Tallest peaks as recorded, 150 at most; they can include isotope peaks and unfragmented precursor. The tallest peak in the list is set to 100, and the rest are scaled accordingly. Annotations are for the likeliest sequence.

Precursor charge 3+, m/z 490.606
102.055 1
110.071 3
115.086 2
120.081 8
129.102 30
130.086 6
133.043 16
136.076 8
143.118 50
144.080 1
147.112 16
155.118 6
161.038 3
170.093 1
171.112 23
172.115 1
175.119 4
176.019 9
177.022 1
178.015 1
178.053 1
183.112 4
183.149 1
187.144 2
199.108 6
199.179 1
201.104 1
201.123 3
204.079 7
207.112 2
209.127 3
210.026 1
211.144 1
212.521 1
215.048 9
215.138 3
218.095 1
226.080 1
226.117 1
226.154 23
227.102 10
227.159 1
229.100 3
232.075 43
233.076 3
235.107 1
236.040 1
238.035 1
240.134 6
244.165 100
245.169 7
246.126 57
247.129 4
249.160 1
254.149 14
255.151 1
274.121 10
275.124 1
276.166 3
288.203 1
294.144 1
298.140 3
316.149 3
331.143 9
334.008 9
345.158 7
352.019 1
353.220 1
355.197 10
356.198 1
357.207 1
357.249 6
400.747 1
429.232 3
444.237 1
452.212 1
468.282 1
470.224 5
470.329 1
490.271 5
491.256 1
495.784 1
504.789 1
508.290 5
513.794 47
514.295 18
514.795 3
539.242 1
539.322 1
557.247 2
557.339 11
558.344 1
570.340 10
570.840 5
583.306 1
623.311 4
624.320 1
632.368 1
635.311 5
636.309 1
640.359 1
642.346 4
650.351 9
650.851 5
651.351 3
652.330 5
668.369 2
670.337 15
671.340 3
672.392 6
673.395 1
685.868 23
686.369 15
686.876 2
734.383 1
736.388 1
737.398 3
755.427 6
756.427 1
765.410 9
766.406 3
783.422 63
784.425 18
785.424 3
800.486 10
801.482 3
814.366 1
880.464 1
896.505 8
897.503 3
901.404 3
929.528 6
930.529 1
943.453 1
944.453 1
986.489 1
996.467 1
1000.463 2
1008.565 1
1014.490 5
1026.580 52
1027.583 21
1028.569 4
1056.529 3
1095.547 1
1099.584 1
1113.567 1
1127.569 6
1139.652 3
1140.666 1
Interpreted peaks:
147.112 y(1) +K
244.165 y(2) +P
357.249 y(3) +L
470.329 y(4) +L
672.392 y(6) +DS
800.486 y(7) +K
400.747 y(7) 2+
929.528 y(8) +E
1026.580 y(9) +P
513.794 y(9) 2+
570.340 y(10) 2+ +L
650.351 y(11) 2+ +C(cam)
685.868 y(12) 2+ +A
171.112 b(2) +VA
331.143 b(3) +C(cam)
1113.567 b(10)
129.102 y(1)-H2O
130.086 y(1)-NH3
226.154 y(2)-H2O
1008.565 y(9)-H2O
504.789 y(9)-H2O 2+
1095.547 b(10)-H2O
143.118 a(2)
183.112 internal SL-H2O
183.149 internal LP-CO
199.108 internal PE-CO
201.123 internal SL
204.079 internal AC(cam)-CO
211.144 internal LP
227.102 internal PE
232.075 internal AC(cam)
246.126 internal C(cam)L-CO
274.121 internal C(cam)L
298.140 internal DSL-H2O
316.149 internal DSL
345.158 internal AC(cam)L
355.197 internal PEK
429.232 internal DSLL
468.282 internal LPEK
470.224 internal PEKD
670.337 internal PEKDSL
102.055 immonium E
133.043 immonium C(cam)
172.115 b(2) 13C
227.159 y(2)-H2O 13C
233.076 internal AC(cam) 13C
245.169 y(2) 13C
247.129 internal C(cam)L-CO 13C
275.124 internal C(cam)L 13C
356.198 internal PEK 13C
514.295 y(9) 2+ 13C
514.795 y(9) 2+ 13C2
570.840 y(10) 2+ 13C
650.851 y(11) 2+ 13C
651.351 y(11) 2+ 13C2
671.340 internal PEKDSL 13C
673.395 y(6) 13C
686.369 y(12) 2+ 13C
686.876 y(12) 2+ 13C2
801.482 y(7) 13C
930.529 y(8) 13C
1027.583 y(9) 13C
Leading candidate: VAC(cam)LPEKDSLLPK
Probability correct: 99%
Calculated mass: 1468.7960 Da; Intensity explained: 69%; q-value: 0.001; Precursor neutral mass: 1468.796 Da; Termini: one end was not made by the enzyme

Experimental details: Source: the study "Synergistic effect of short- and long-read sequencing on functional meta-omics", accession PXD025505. Conditions of this sample: organism: human gut metagenome; material: feces; clinical group: healthy; extract: protein fraction from sequential DNA/RNA/protein extraction, in-gel tryptic digest. Proteins were subjected to digestion with trypsin. The peptides were measured on Q Exactive HF.